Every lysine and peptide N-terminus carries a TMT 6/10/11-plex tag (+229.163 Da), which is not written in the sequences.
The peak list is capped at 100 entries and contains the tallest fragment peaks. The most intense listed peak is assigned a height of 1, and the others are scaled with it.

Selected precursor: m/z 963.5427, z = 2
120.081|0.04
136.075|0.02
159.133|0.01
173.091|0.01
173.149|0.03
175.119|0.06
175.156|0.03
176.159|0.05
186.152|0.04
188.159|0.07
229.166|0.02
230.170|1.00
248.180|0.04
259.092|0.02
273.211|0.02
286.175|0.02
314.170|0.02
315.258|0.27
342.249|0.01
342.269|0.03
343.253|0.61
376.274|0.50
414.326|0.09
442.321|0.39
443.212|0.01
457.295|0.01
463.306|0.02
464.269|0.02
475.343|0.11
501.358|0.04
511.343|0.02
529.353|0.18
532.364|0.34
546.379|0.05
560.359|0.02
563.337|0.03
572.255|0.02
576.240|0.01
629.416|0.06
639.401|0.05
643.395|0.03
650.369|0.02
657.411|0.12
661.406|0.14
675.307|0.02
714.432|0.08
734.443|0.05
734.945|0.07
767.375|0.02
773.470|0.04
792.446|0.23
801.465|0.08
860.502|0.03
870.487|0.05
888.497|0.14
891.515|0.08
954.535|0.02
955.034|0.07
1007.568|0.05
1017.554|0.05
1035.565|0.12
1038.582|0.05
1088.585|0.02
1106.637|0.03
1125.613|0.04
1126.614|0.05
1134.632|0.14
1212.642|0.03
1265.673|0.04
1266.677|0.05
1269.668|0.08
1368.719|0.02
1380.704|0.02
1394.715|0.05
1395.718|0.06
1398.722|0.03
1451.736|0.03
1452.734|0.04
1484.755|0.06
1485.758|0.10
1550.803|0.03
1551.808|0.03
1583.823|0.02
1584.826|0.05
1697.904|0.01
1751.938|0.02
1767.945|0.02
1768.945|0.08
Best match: LVSQGSSFVMEGVK, secure, 99%
Modifications: only the fixed ones
Calculated mass: 1925.0698 Da
Bond coverage: 13 of 13
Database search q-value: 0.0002
Measured neutral mass: 1925.071 Da
Residues the ladder does not order: none
Peaks accounted for:
ion	m/z
y1	376.274
y2	475.343
y3	532.364
y4	661.406
y5	792.446
y6	891.515
y7	1038.582
y8	1125.613
y9	1212.642
y10	1269.668
y12	1484.755
y13	1583.823
b1	343.253
b2	442.321
b3	529.353
b4	657.411
b5	714.432
b6	801.465
b7	888.497
b8	1035.565
b9	1134.632
b10	1265.673
b11	1394.715
b12	1451.736
b13	1550.803
y4-H2O	643.395
y11-NH3	1380.704
b3-H2O	511.343
b4-H2O	639.401
b7-H2O	870.487
b8-H2O	1017.554
a1	315.258
a2	414.326
a3	501.358
a4	629.416
a6	773.470
a7	860.502
a8	1007.568
a9	1106.637
precursor-H2O++	954.535
precursor-NH3++	955.034
Imm-F	120.081
whole tag	230.170
y8 isotope	1126.614
b10 isotope	1266.677
b11 isotope	1395.718
b12 isotope	1452.734
y12 isotope	1485.758
b13 isotope	1551.808

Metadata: Sampled organism(s): Drosophila melanogaster. Recorded for this sample: run type: fraction series; strain: w1118; material: thorax (skeletal muscle), male; mixed conditions: age 1 week and 8 weeks; fraction: 2. The enzyme used for digestion was trypsin. Which instrument and fragmentation? Orbitrap Fusion and HCD.